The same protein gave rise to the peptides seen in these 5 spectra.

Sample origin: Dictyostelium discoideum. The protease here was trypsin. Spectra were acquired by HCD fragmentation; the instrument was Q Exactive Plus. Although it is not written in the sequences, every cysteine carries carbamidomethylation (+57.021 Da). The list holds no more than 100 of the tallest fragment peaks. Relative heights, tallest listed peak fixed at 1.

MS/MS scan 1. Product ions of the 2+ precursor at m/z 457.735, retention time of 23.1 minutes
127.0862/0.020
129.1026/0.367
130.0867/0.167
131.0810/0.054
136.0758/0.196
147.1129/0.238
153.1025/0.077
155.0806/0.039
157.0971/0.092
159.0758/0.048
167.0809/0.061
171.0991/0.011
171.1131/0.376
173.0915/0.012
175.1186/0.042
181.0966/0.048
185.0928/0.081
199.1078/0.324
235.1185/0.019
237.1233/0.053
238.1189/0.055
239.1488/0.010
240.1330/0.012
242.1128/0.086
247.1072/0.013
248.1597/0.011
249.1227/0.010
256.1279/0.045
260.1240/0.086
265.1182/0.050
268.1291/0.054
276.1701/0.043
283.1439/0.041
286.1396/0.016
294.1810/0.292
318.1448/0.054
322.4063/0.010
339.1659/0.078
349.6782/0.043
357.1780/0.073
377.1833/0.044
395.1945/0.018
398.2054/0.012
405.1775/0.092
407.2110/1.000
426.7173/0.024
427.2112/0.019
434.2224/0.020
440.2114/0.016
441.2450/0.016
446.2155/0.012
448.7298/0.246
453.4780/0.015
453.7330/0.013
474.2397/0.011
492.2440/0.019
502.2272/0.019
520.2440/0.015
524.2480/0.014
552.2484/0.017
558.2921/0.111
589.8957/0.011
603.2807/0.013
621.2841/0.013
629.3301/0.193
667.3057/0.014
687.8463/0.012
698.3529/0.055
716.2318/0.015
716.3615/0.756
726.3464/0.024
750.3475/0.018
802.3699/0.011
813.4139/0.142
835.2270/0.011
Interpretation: TPSATYFK 99%
Peak annotations:
  147.1129 y1
  294.1810 y2
  558.2921 y4
  629.3301 y5
  716.3615 y6
  813.4139 y7
  407.2110 y7 2+
  199.1078 b2
  286.1396 b3
  357.1780 b4
  621.2841 b6
  129.1026 y1-H2O
  130.0867 y1-NH3
  276.1701 y2-H2O
  698.3529 y6-H2O
  349.6782 y6-H2O 2+
  398.2054 y7-H2O 2+
  181.0966 b2-H2O
  268.1291 b3-H2O
  339.1659 b4-H2O
  440.2114 b5-H2O
  603.2807 b6-H2O
  750.3475 b7-H2O
  171.1131 a2
  448.7298 precursor-H2O 2+
  131.0810 int. SA-CO
  155.0806 int. AT-H2O
  157.0971 int. PS-CO
  159.0758 int. SA
  167.0809 int. PS-H2O
  173.0915 int. AT
  185.0928 int. PS
  237.1233 int. TY-CO
  238.1189 int. PSA-H2O
  242.1128 int. SAT-H2O
  247.1072 int. TY-H2O
  256.1279 int. PSA
  260.1240 int. SAT
  265.1182 int. TY
  520.2440 int. PSATY
  667.3057 int. PSATYF
  136.0758 imm. Y

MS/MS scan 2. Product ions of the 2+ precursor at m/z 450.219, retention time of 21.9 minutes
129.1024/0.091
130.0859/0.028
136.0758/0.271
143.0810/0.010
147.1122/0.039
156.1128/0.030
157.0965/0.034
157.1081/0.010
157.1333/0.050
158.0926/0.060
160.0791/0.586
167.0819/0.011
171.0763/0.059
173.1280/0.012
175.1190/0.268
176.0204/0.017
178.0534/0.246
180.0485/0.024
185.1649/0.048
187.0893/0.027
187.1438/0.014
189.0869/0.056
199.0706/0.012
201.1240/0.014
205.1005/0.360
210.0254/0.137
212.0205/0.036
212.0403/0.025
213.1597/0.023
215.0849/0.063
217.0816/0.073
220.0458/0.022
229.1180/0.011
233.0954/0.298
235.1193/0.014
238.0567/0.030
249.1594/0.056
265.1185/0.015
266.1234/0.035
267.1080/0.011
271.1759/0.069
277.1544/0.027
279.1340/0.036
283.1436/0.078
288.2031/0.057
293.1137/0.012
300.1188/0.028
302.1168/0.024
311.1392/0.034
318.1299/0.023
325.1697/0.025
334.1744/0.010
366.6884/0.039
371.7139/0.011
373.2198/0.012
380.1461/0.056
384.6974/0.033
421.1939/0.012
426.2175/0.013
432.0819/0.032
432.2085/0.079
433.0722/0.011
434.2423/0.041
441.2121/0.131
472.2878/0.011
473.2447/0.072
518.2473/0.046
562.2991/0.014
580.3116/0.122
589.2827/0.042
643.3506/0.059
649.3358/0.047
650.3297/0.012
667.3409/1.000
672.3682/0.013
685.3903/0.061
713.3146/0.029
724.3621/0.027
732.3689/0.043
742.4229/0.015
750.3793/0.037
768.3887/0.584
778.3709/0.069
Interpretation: MTSEYLR 95%
Peak annotations:
  175.1190 y1
  288.2031 y2
  580.3116 y4
  667.3409 y5
  334.1744 y5 2+
  768.3887 y6
  384.6974 y6 2+
  233.0954 b2
  157.1081 y1-H2O
  158.0926 y1-NH3
  271.1759 y2-NH3
  434.2423 y3-NH3
  562.2991 y4-H2O
  649.3358 y5-H2O
  325.1697 y5-H2O 2+
  750.3793 y6-H2O
  215.0849 b2-H2O
  302.1168 b3-H2O
  205.1005 a2
  441.2121 precursor-H2O 2+
  171.0763 int. TS-H2O
  189.0869 int. TS
  199.0706 int. SE-H2O
  217.0816 int. SE
  249.1594 int. YL-CO
  265.1185 int. EY-CO
  277.1544 int. YL
  293.1137 int. EY
  300.1188 int. TSE-H2O
  318.1299 int. TSE
  380.1461 int. SEY
  136.0758 imm. Y

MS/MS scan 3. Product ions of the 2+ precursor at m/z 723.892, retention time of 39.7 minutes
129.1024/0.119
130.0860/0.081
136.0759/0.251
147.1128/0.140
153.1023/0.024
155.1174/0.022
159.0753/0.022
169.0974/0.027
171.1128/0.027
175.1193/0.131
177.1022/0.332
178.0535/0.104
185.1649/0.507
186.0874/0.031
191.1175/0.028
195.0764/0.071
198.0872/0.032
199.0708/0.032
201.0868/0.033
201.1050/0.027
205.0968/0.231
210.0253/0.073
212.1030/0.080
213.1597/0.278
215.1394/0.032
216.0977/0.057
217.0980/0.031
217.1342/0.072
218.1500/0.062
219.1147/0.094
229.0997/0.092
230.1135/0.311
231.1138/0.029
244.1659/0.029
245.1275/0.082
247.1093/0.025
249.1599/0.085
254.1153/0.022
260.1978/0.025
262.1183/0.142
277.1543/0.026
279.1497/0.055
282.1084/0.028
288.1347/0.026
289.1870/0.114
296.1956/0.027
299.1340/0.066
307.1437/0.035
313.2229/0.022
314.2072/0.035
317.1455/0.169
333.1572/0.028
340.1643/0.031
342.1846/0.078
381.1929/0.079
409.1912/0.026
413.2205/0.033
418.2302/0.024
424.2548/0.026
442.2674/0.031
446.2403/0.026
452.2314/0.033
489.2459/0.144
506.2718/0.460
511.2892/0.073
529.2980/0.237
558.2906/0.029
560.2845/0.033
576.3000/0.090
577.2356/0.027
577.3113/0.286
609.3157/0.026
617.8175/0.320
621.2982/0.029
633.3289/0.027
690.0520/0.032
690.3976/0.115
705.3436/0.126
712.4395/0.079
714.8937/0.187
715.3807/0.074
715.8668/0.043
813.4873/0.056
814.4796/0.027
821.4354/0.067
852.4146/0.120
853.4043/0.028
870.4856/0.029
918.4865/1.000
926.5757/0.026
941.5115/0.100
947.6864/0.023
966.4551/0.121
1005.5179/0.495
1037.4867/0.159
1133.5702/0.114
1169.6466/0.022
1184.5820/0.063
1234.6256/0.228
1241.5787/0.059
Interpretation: VITQSPMLAPFSR 99%
Peak annotations:
  175.1193 y1
  506.2718 y4
  577.3113 y5
  690.3976 y6
  821.4354 y7
  918.4865 y8
  1005.5179 y9
  1133.5702 y10
  1234.6256 y11
  617.8175 y11 2+
  213.1597 b2
  314.2072 b3
  442.2674 b4
  529.2980 b5
  941.5115 b9
  245.1275 y2-NH3
  489.2459 y4-NH3
  560.2845 y5-NH3
  558.2906 y10-H2O 2+
  296.1956 b3-H2O
  424.2548 b4-H2O
  511.2892 b5-H2O
  185.1649 a2
  714.8937 precursor-H2O 2+
  715.3807 precursor-NH3 2+
  169.0974 int. AP
  198.0872 int. QS-H2O
  201.1050 int. PM-CO
  212.1030 int. TQ-H2O
  215.1394 int. IT
  216.0977 int. QS
  229.0997 int. PM
  230.1135 int. TQ
  299.1340 int. TQS-H2O
  317.1455 int. TQS
  342.1846 int. PML
  413.2205 int. PMLA

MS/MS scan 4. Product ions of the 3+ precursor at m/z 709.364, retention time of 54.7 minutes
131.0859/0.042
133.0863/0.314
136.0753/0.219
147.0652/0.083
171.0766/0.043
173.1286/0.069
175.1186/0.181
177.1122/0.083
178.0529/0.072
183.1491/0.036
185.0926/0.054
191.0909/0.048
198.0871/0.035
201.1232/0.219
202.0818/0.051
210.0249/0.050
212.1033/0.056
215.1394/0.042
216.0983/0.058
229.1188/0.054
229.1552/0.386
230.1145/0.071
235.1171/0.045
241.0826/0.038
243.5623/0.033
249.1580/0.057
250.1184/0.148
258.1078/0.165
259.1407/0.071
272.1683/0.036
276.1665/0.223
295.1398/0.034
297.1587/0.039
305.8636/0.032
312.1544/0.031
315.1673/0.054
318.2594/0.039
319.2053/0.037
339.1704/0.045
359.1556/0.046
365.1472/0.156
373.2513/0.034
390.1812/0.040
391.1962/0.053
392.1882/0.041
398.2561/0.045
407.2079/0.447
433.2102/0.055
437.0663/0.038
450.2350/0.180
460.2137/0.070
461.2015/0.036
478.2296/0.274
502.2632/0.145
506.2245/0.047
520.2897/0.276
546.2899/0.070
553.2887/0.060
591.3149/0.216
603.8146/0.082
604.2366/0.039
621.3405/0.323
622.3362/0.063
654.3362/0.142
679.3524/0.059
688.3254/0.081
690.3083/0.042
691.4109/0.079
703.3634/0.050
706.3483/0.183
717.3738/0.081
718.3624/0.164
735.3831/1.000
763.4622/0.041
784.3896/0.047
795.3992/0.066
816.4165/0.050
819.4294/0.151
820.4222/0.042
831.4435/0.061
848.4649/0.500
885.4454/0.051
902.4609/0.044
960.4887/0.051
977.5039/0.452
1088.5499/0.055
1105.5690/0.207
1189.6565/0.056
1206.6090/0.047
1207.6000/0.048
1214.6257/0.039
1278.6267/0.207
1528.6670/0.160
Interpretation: LSNYIDLTTQEINTLMTR 99%
Peak annotations:
  175.1186 y1
  276.1665 y2
  407.2079 y3
  520.2897 y4
  621.3405 y5
  735.3831 y6
  848.4649 y7
  977.5039 y8
  1105.5690 y9
  553.2887 y9 2+
  1206.6090 y10
  603.8146 y10 2+
  654.3362 y11 2+
  201.1232 b2
  315.1673 b3
  478.2296 b4
  591.3149 b5
  706.3483 b6
  819.4294 b7
  1278.6267 b11
  259.1407 y2-NH3
  390.1812 y3-NH3
  717.3738 y6-H2O
  718.3624 y6-NH3
  831.4435 y7-NH3
  960.4887 y8-NH3
  1088.5499 y9-NH3
  816.4165 y14-NH3 2+
  297.1587 b3-H2O
  460.2137 b4-H2O
  461.2015 b4-NH3
  688.3254 b6-H2O
  902.4609 b8-H2O
  173.1286 a2
  450.2350 a4
  703.3634 precursor-H2O 3+
  198.0871 int. NT-H2O
  202.0818 int. SN
  212.1033 int. TQ-H2O
  215.1394 int. LT
  216.0983 int. NT
  229.1188 int. ID
  230.1145 int. TQ
  258.1078 int. QE
  359.1556 int. TQE
  365.1472 int. SNY
  391.1962 int. NYI
  506.2245 int. NYID
  136.0753 imm. Y

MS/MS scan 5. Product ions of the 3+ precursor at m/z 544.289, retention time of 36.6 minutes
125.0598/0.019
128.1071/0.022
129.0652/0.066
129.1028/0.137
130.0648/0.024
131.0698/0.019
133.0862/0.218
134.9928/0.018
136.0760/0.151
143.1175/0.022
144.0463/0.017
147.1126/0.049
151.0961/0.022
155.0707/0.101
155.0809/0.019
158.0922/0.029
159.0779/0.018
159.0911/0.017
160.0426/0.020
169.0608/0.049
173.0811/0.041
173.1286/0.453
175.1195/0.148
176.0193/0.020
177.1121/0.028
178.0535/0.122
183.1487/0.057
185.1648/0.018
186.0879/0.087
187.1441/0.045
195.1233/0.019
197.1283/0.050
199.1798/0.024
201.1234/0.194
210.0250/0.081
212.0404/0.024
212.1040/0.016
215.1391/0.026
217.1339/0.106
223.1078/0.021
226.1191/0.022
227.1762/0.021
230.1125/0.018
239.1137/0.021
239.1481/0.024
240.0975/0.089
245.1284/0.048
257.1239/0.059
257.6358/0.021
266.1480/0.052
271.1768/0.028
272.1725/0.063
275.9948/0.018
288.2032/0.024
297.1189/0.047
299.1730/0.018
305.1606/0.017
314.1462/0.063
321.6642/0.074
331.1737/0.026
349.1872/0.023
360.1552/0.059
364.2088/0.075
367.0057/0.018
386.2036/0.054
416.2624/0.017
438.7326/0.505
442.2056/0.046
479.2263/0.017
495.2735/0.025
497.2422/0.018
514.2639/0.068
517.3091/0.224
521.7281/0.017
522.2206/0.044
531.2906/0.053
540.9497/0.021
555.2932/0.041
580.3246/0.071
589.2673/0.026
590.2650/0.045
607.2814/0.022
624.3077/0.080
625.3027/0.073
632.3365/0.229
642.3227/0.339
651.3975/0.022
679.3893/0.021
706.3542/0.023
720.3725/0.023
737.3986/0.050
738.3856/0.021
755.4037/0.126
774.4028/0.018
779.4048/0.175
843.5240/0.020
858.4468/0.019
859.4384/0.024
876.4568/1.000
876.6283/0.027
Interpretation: SIGQQQIPFDTQIR 99%
Peak annotations:
  175.1195 y1
  288.2032 y2
  416.2624 y3
  517.3091 y4
  632.3365 y5
  779.4048 y6
  876.4568 y7
  438.7326 y7 2+
  495.2735 y8 2+
  201.1234 b2
  386.2036 b4
  514.2639 b5
  642.3227 b6
  755.4037 b7
  158.0922 y1-NH3
  271.1768 y2-NH3
  858.4468 y7-H2O
  859.4384 y7-NH3
  624.3077 b6-H2O
  737.3986 b7-H2O
  738.3856 b7-NH3
  173.1286 a2
  186.0879 int. GQ
  212.1040 int. TQ-H2O
  217.1339 int. PF-CO
  230.1125 int. TQ
  245.1284 int. PF
  257.1239 int. QQ
  299.1730 int. IGQ
  314.1462 int. GQQ
  360.1552 int. PFD
  442.2056 int. GQQQ

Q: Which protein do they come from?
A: Ubiquitin-like domain-containing protein (DDB_G0283971, Q54QA5).

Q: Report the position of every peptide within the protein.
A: SIGQQQIPFDTQIR (117-130), LSNYIDLTTQEINTLMTR (168-185), VITQSPMLAPFSR (667-679), MTSEYLR (680-686), TPSATYFK (763-770).

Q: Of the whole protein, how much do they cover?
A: 60 of 836 residues; coverage 7%.